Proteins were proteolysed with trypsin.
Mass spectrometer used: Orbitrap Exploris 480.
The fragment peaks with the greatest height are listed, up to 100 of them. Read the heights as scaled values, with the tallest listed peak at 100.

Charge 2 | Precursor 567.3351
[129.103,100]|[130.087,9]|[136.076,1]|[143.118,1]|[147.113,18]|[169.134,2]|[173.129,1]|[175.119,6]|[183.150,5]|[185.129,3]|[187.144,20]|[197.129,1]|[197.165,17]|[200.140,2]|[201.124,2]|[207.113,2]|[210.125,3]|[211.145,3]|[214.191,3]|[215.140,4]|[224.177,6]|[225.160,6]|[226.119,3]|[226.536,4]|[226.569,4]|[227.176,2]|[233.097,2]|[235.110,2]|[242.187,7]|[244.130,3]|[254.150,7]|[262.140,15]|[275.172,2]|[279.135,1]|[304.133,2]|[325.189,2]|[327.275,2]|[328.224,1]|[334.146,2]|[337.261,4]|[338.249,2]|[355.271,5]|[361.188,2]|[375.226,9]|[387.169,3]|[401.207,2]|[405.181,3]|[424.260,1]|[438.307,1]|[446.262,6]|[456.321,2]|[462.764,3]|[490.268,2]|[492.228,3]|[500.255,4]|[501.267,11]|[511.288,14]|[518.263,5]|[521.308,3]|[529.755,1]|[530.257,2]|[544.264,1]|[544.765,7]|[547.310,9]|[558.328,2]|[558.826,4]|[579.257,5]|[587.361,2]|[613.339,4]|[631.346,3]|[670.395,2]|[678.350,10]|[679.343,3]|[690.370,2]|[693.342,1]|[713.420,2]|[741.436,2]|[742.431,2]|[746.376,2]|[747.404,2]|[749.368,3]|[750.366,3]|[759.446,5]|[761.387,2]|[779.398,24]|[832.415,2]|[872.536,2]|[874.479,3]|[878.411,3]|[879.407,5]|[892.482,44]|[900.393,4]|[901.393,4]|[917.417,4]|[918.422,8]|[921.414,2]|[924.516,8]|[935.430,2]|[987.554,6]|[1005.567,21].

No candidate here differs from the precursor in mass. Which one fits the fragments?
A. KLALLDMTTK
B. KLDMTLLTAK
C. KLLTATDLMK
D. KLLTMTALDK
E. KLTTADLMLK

(D)

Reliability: 99%
Assigned peaks: 129.103 = y1-H2O; 892.482 = y8; 779.398 = y7; 1005.567 = y9; 187.144 = internal LT-CO; 147.113 = y1; 262.140 = y2; 678.350 = y6; 130.087 = y1-NH3; 375.226 = y3; 547.310 = y5; 242.187 = b2; 446.262 = y4; 987.554 = b9; 225.160 = b2-NH3; 224.177 = b2-H2O; 759.446 = b7; 355.271 = b3; 558.826 = prec-NH3²⁺; 337.261 = b3-H2O; 215.140 = internal LT; 214.191 = a2; 405.181 = internal TMTA; 874.479 = y8-H2O; 244.130 = y2-H2O; 185.129 = internal AL; 334.146 = internal TMT; 401.207 = internal TALD; 761.387 = y7-H2O; 558.328 = prec-H2O²⁺; 872.536 = b8; 587.361 = b5; 233.097 = internal TM; 741.436 = b7-H2O; 456.321 = b4; 670.395 = b6-H2O; 227.176 = internal LL; 304.133 = internal MTA; 327.275 = a3; 328.224 = internal LLT; 438.307 = b4-H2O; 197.129 = internal LT-H2O